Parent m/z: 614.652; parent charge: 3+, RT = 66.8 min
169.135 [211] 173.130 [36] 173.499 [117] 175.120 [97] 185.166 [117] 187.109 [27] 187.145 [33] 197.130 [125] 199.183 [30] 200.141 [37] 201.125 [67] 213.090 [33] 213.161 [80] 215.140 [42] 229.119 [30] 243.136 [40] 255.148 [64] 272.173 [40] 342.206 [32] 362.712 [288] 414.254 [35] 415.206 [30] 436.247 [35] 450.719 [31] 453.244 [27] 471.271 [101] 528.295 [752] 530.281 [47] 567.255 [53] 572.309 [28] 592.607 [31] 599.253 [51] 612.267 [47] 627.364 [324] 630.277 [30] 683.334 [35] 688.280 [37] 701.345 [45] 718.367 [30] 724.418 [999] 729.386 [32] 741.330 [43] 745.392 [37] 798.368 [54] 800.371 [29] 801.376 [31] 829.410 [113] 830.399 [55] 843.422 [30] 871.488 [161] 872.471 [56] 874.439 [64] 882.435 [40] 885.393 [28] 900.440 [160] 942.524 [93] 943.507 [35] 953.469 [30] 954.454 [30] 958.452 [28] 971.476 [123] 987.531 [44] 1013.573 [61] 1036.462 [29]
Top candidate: VLETEEQAAFPVGGAAPR [very high]
Modified residues: none
Chemical formula: C81H128N22O27
Monoisotopic mass: 1840.9319 Da
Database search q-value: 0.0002
Fragment matches:
169.135: int PV-CO
175.120: y1
185.166: a2
197.130: int PV
213.161: b2
215.140: int LE-CO
243.136: int LE
255.148: y2-NH3
272.173: y2
342.206: b3
362.712: y8^2+
414.254: y4
436.247: y9^2+
471.271: y5
528.295: y6
627.364: y7
683.334: b6-H2O
701.345: b6
724.418: y8
829.410: b7
871.488: y9
882.435: b8-H2O
900.440: b8
942.524: y10
953.469: b9-H2O
954.454: b9-NH3
971.476: b9
1013.573: y11

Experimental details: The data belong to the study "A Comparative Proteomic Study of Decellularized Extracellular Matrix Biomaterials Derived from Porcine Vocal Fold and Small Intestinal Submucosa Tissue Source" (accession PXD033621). Species of origin: Sus scrofa. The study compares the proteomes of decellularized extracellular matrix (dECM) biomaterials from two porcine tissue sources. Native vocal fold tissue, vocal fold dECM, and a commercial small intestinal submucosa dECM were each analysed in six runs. Sample conditions: material: small intestinal submucosa; treatment: decellularized (commercial). Peptides were generated by digestion with trypsin. Acquisition was done on Orbitrap Fusion.